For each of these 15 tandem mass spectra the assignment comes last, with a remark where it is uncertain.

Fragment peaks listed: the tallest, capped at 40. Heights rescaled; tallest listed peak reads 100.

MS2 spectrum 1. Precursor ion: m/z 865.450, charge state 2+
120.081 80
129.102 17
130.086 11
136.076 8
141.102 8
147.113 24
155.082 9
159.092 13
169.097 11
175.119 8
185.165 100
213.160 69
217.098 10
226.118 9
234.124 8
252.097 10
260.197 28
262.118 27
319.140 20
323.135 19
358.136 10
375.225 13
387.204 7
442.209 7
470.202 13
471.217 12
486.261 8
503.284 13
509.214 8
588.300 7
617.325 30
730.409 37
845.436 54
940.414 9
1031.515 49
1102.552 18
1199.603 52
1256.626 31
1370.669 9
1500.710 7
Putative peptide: LVFNGPAWDLNQDLK
Assignment confidence: 0.99
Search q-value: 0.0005
Labelled peaks:
Imm-F: 120.081
y1-H2O: 129.102
y1-NH3: 130.086
PA-CO internal: 141.102
y1: 147.113
GP internal: 155.082
Imm-W: 159.092
PA internal: 169.097
a2: 185.165
b2: 213.160
GPA internal: 226.118
FN-CO internal: 234.124
y2: 260.197
FN internal: 262.118
FNG internal: 319.140
NQD internal: 358.136
y3: 375.225
PAWD internal: 470.202
DLNQ internal: 471.217
y4: 503.284
y5: 617.325
y6: 730.409
y7: 845.436
y8: 1031.515
y9: 1102.552
y10: 1199.603
y11: 1256.626
y12: 1370.669
y13-NH3: 1500.710

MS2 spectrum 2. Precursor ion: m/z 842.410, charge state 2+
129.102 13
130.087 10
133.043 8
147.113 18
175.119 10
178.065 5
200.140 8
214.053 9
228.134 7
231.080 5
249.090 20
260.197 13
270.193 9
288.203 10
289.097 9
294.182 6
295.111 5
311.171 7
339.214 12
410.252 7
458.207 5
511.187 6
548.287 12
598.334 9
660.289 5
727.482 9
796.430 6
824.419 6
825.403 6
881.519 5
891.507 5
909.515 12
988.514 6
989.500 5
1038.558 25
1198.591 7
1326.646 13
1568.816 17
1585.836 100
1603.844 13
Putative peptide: RLS(ph)ASTPTIEC(cam)QIK
Assignment confidence: 0.80
Close rivals: RLSAST(ph)PTIEC(cam)QIK 0.10; RLSAS(ph)TPTIEC(cam)QIK 0.05
Labelled peaks (top candidate):
y1-H2O: 129.102
y1-NH3: 130.087
Imm-C(cam): 133.043
y1: 147.113
y2: 260.197
b2: 270.193
b3-H3PO4: 339.214
b4-H3PO4: 410.252
y4: 548.287
b6-H3PO4: 598.334
b8-H3PO4: 796.430
b9-H3PO4: 909.515
y8: 988.514
b10-H3PO4: 1038.558
b11-H3PO4: 1198.591
b12-H3PO4: 1326.646

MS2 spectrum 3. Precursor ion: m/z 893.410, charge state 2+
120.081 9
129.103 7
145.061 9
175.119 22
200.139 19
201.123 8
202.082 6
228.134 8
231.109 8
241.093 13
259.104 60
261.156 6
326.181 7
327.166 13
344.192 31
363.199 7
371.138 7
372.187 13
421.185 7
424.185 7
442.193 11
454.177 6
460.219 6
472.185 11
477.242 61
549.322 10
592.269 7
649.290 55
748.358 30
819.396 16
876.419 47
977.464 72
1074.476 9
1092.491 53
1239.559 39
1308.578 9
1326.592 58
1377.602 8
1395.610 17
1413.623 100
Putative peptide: GSNISSFDTGAVGDNSTR picked at isotope +1
Assignment confidence: 0.99
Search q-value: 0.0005
Labelled peaks:
Imm-F: 120.081
b2: 145.061
y1: 175.119
NI-CO internal: 200.139
IS internal: 201.123
SN internal: 202.082
NI internal: 228.134
a3: 231.109
b3-H2O: 241.093
b3: 259.104
a4: 344.192
y3: 363.199
b4: 372.187
b5-NH3: 442.193
y4-NH3: 460.219
y4: 477.242
y5: 592.269
y6: 649.290
y7: 748.358
y8: 819.396
y9: 876.419
y10: 977.464
y11-H2O: 1074.476
y11: 1092.491
y12: 1239.559
b14: 1308.578
y13: 1326.592
y14-H2O: 1395.610
y14: 1413.623

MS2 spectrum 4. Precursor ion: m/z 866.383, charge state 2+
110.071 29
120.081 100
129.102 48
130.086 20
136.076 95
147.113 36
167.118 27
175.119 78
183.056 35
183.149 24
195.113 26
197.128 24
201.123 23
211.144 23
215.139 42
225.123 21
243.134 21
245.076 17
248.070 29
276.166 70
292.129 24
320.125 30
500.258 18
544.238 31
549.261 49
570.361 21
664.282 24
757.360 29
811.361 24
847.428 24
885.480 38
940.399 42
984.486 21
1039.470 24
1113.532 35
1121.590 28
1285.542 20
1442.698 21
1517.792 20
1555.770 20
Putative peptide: ELGFDMVEFN(deam)ASDTR
Assignment confidence: 0.99
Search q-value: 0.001
Labelled peaks:
Imm-F: 120.081
y1: 175.119
a2: 215.139
b2-H2O: 225.123
b2: 243.134
y2: 276.166
GFD internal: 320.125
b5-H2O: 544.238
y5: 549.261
y6: 664.282
y7: 811.361
y8: 940.399
y9: 1039.470
y11: 1285.542

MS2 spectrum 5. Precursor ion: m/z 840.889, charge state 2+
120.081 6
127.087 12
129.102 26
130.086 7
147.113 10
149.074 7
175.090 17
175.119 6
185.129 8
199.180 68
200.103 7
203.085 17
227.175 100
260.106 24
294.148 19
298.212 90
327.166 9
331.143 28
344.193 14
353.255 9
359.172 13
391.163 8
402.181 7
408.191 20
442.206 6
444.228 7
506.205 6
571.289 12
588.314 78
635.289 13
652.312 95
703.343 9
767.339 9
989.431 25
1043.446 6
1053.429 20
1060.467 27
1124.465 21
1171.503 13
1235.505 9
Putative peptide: LLAMQAGNDDPFNM(ox)K
Assignment confidence: 0.99
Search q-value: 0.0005
Labelled peaks:
Imm-F: 120.081
y1-H2O: 129.102
y1-NH3: 130.086
y1: 147.113
AM-CO internal: 175.090
LA internal: 185.129
a2: 199.180
QA internal: 200.103
AM internal: 203.085
b2: 227.175
MQ internal: 260.106
y2: 294.148
b3: 298.212
AMQ internal: 331.143
y3-CH4SO: 344.193
PFN internal: 359.172
y3-NH3: 391.163
AMQA internal: 402.181
y3: 408.191
LAMQ internal: 444.228
PFNM(ox) internal: 506.205
y5-CH4SO: 588.314
y5-NH3: 635.289
y5: 652.312
y6-CH4SO: 703.343
y6: 767.339
y9-CH4SO: 989.431
y9: 1053.429
y10-CH4SO: 1060.467
y10: 1124.465
y11-NH3: 1235.505

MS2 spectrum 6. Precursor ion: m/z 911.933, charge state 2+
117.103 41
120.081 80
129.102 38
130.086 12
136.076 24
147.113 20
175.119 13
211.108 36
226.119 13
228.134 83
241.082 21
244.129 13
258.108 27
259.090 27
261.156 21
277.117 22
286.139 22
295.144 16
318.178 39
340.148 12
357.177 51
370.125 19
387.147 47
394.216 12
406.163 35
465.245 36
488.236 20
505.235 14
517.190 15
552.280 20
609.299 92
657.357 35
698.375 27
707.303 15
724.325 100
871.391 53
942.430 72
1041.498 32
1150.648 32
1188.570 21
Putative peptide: VQEEFFVAFN(deam)GSFGNK picked at isotope +2
Assignment confidence: 0.90
Labelled peaks:
Imm-F: 120.081
y1-H2O: 129.102
y1-NH3: 130.086
y1: 147.113
b2-NH3: 211.108
b2: 228.134
EE-H2O internal: 241.082
y2-NH3: 244.129
QE internal: 258.108
EE internal: 259.090
y2: 261.156
EF internal: 277.117
FF internal: 295.144
y3: 318.178
b3-NH3: 340.148
b3: 357.177
EEF internal: 406.163
y4: 465.245
y5: 552.280
y6: 609.299
y7-NH3: 707.303
y7: 724.325
y8: 871.391
y9: 942.430
y10: 1041.498
y11: 1188.570

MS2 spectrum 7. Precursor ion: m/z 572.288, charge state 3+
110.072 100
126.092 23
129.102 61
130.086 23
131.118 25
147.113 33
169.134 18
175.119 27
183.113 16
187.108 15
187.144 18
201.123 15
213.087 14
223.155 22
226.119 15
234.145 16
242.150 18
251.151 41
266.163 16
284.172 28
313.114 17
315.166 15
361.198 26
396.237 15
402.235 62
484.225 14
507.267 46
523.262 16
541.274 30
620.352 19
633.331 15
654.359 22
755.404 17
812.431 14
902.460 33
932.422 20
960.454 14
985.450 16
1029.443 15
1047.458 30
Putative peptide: HLQQIGD(-h2o)GETIEQHK
Assignment confidence: 0.75
Close rivals: HLQQIGDGE(-h2o)TIEQHK 0.15; other 0.10
Labelled peaks (top candidate):
Imm-H: 110.072
y1-H2O: 129.102
y1-NH3: 130.086
y1: 147.113
a2: 223.155
LQ internal: 242.150
b2: 251.151
y2-H2O: 266.163
y2: 284.172
b3-H2O: 361.198
b4: 507.267
y4-H2O: 523.262
y4: 541.274
b5: 620.352
y5: 654.359
y6: 755.404
b9: 960.454

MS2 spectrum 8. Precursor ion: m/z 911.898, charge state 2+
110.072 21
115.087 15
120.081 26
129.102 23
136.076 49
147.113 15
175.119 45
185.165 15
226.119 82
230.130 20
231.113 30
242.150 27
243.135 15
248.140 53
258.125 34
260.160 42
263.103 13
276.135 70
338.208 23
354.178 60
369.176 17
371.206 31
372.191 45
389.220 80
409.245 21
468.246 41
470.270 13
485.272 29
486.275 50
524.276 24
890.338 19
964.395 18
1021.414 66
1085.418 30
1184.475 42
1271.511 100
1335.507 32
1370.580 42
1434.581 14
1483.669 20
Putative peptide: QFLVSYGGW(diox)AAC(cam)M(ox)ER
Assignment confidence: 0.35
Close rivals: other 0.65
Labelled peaks:
Imm-F: 120.081
Imm-Y: 136.076
y1: 175.119
a2: 248.140
b2-H2O: 258.125
b2: 276.135
b3-H2O: 371.206
b3-NH3: 372.191
b3: 389.220
y8-CH4SO: 964.395
y9-CH4SO: 1021.414
y9: 1085.418
y10-CH4SO: 1184.475
y11-CH4SO: 1271.511
y11: 1335.507
y12-CH4SO: 1370.580
y12: 1434.581
y13-CH4SO: 1483.669

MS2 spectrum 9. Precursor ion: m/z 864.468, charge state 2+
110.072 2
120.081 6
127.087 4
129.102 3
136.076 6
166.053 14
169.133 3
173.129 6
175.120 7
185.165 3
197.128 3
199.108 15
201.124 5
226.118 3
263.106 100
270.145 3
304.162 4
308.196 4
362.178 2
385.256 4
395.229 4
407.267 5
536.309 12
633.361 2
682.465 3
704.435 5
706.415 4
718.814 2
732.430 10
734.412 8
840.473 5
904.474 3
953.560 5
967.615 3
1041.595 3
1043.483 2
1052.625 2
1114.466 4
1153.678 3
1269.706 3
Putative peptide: LPEPTPVPPIVEPVPM(ox)
Assignment confidence: 0.60
Close rivals: LPEPTPVPPIVEPVP(ox)M 0.05; other 0.35
Labelled peaks (top candidate):
y1: 166.053
PV-CO internal: 169.133
PV internal: 197.128
y2-CH4SO: 199.108
y2: 263.106
PPI internal: 308.196
y3: 362.178
y4-CH4SO: 395.229
VPPI internal: 407.267
PPIVE internal: 536.309
PPIVEP internal: 633.361
a7: 706.415
b7: 734.412
b10: 1041.595
b12: 1269.706

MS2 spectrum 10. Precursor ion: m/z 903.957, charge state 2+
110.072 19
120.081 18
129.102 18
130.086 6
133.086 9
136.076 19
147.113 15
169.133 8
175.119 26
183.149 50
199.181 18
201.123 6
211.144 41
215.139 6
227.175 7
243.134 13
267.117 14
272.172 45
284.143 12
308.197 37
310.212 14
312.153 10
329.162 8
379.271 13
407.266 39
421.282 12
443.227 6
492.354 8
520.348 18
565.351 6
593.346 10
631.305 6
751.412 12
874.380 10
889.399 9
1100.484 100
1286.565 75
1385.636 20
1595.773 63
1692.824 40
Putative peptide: LPPLVWPENETEEPR picked at isotope +1
Assignment confidence: 0.99
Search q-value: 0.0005
Labelled peaks:
y1: 175.119
a2: 183.149
b2: 211.144
y2: 272.172
b3: 308.197
PLV internal: 310.212
PPLV internal: 407.266
b4: 421.282
a5: 492.354
b5: 520.348
PPLVW internal: 593.346
y5: 631.305
y9: 1100.484
y10: 1286.565
y11: 1385.636
y13: 1595.773
y14: 1692.824

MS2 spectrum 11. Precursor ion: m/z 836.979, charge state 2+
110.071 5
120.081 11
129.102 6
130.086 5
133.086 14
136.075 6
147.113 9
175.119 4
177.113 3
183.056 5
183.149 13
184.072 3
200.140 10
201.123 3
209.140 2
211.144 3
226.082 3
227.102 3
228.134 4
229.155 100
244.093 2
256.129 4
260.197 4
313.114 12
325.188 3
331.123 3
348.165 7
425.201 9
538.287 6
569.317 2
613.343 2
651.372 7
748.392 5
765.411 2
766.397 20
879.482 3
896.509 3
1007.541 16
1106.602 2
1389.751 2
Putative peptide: NLPPTELLDLQPLPI
Assignment confidence: 0.80
Close rivals: other 0.20
Labelled peaks:
a2: 200.140
y2-H2O: 211.144
b2: 228.134
y2: 229.155
b3: 325.188
PPTE internal: 425.201
PPTEL internal: 538.287
PPTELL internal: 651.372
b7-NH3: 748.392
b7: 765.411
b10: 1106.602

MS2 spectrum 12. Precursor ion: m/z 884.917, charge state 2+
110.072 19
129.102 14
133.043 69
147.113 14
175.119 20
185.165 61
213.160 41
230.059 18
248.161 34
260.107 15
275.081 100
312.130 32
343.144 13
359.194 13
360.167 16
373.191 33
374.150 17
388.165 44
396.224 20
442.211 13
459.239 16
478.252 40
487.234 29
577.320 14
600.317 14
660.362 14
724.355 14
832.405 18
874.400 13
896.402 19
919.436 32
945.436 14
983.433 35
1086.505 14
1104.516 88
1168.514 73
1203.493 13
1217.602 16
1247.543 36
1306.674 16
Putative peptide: IVC(cam)NIGQSGDM(ox)VTETK picked at isotope +1
Assignment confidence: 0.99
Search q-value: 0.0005
Labelled peaks:
y1-H2O: 129.102
Imm-C(cam): 133.043
y1: 147.113
a2: 185.165
b2: 213.160
y2: 248.161
y3-H2O: 359.194
b3: 373.191
VC(cam)N internal: 374.150
C(cam)NI internal: 388.165
a4: 459.239
y4: 478.252
b4: 487.234
y5: 577.320
b5: 600.317
y6: 724.355
y8-CH4SO: 832.405
y8: 896.402
y9-CH4SO: 919.436
y9: 983.433
y11-CH4SO: 1104.516
y11: 1168.514
y12-CH4SO: 1217.602

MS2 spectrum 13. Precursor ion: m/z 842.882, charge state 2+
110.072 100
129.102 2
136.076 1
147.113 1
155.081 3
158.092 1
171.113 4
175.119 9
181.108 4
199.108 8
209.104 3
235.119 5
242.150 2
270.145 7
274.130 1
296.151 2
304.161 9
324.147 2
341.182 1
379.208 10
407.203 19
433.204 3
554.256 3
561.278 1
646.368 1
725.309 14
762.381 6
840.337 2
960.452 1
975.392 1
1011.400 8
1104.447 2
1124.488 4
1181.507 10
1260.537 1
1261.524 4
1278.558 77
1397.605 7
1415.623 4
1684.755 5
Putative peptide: (fo)-GIAHPGLGNDYEEER
Assignment confidence: 0.85
Close rivals: other 0.15
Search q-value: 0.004
Labelled peaks:
Imm-H: 110.072
Imm-Y: 136.076
PG internal: 155.081
y1-NH3: 158.092
a2: 171.113
y1: 175.119
AH-CO internal: 181.108
b2: 199.108
AH internal: 209.104
HP internal: 235.119
a3: 242.150
b3: 270.145
y2: 304.161
a4: 379.208
b4: 407.203
y3: 433.204
PGLGND internal: 554.256
b6: 561.278
y5: 725.309
y6: 840.337
b10: 960.452
y8: 1011.400
y9: 1124.488
y10: 1181.507
y11-NH3: 1261.524
y11: 1278.558
y12-H2O: 1397.605
y12: 1415.623
precursor: 1684.755

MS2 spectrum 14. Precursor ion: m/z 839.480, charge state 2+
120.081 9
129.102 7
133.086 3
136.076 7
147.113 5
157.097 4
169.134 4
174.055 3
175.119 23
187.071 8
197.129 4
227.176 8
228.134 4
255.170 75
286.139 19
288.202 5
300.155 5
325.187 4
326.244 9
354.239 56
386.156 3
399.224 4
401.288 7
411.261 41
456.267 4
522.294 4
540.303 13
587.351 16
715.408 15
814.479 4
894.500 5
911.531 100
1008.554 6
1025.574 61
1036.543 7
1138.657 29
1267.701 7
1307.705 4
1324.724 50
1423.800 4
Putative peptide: (fo)-LLVGELNPVQGELIR
Assignment confidence: 0.90
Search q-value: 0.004
Labelled peaks:
VG-CO internal: 129.102
VG internal: 157.097
PV-CO internal: 169.134
y1: 175.119
GE internal: 187.071
PV internal: 197.129
a2: 227.176
LN internal: 228.134
b2: 255.170
VGE internal: 286.139
y2: 288.202
GEL internal: 300.155
LNP internal: 325.187
a3: 326.244
b3: 354.239
LVGE internal: 399.224
y3: 401.288
b4: 411.261
y8(2+): 456.267
b5-H2O: 522.294
b5: 540.303
y5: 587.351
y6: 715.408
y7: 814.479
y8-NH3: 894.500
y8: 911.531
y9-NH3: 1008.554
y9: 1025.574
y10: 1138.657
y11: 1267.701
y12-NH3: 1307.705
y12: 1324.724
y13: 1423.800

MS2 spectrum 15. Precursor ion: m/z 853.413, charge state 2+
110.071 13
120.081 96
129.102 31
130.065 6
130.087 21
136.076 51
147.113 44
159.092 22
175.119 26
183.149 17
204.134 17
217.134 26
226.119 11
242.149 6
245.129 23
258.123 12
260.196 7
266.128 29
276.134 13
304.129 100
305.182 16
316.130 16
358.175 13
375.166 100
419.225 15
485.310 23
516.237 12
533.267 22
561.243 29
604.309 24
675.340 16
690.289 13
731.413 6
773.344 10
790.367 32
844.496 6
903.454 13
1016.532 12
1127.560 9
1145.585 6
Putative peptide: (fo)-QFAWELLDAANNTGK
Assignment confidence: 0.90
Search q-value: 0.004
Labelled peaks:
Imm-F: 120.081
y1-H2O: 129.102
y1-NH3: 130.087
y1: 147.113
Imm-W: 159.092
y2: 204.134
AW internal: 258.123
a2: 276.134
b2: 304.129
y3: 305.182
WE internal: 316.130
b3: 375.166
y4: 419.225
y5-NH3: 516.237
y5: 533.267
b4: 561.243
y6: 604.309
y7: 675.340
b5: 690.289
y8-NH3: 773.344
y8: 790.367
y9: 903.454
y10: 1016.532
y11-H2O: 1127.560
y11: 1145.585

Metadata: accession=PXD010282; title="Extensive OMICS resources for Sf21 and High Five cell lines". The study's record names Spodoptera frugiperda and Trichoplusia ni. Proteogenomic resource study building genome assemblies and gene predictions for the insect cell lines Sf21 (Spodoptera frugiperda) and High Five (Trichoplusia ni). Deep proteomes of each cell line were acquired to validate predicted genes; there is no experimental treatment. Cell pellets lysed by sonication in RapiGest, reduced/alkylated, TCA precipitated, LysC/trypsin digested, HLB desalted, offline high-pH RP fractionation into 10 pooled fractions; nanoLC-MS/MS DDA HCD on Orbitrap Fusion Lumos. Digest: trypsin. Where isotope peaks gave a fragment's charge, it was converted to its singly charged m/z.